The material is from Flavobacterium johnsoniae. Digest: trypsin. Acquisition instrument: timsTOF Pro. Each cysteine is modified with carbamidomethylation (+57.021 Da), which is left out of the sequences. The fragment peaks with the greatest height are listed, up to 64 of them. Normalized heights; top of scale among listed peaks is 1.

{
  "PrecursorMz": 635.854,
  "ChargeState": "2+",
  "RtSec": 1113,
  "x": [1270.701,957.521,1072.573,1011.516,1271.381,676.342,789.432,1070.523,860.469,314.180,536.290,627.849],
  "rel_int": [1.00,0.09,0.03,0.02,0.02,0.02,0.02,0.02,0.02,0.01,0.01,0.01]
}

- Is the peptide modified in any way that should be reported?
  None.

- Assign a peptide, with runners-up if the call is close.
  KANPALETEGLK
ID confidence: confident
Competing matches: none in contention

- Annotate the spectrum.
  1270.701: precursor | 957.521: y9 | 1011.516: b10 | 676.342: y6 | 789.432: y7 | 860.469: y8 | 314.180: b3 | 536.290: y10++